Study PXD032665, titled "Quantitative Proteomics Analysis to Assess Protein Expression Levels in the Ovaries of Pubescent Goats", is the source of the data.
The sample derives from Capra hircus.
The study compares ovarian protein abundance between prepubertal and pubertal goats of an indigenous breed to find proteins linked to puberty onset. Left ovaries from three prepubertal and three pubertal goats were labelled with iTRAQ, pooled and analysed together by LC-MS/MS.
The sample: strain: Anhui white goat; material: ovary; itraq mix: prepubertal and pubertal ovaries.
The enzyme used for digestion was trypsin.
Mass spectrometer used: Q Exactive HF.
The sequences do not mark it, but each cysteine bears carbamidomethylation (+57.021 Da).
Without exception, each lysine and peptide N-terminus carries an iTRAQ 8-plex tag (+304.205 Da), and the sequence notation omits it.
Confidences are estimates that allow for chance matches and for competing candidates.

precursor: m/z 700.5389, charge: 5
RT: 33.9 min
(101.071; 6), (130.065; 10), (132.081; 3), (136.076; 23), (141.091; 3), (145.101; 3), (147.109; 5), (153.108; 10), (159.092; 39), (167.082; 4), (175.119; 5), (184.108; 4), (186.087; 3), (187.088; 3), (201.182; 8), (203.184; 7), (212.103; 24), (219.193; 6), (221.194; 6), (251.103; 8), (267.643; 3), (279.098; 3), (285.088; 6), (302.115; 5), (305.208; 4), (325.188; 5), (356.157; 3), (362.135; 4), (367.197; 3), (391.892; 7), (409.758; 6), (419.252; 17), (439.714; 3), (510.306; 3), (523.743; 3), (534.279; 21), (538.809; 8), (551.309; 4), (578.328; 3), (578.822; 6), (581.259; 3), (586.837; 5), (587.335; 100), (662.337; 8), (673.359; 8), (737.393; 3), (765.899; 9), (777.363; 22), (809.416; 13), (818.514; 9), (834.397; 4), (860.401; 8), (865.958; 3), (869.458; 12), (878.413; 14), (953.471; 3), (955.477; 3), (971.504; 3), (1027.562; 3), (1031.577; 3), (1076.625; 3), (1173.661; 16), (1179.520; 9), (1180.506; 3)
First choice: NDQDTWDYTNPNLSGQGDPGSNPNKR - 0.99
PTMs: only the fixed ones
Precursor error: -2.2 ppm
Bond coverage: 16 of 25
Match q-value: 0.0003
Neutral mass: 3497.658 Da
Order taken from the database: W6-D7, Y8-N10, P11-N12, G17-D18, G20-N22, P23-K25
Annotated peaks:
mz,ion
175.12,y1
818.51,y4
409.76,y4^2
538.81,y7^2
1173.66,y8
587.34,y8^2
391.89,y8^3
673.36,y10^2
737.39,y11^2
765.90,y12^2
809.42,y13^2
865.96,y14^2
971.50,y16^2
419.25,b1
534.28,b2
662.34,b3
777.36,b4
878.41,b5
1179.52,b7
578.33,y8-H2O^2
578.82,y8-NH3^2
860.40,b5-H2O
184.11,internal NP-CO
186.09,internal GQ
212.10,internal NP
251.10,internal DY-CO
279.10,internal DY
302.12,internal WD
325.19,internal PNL
356.16,internal PGSN
101.07,immonium Q
136.08,immonium Y
159.09,immonium W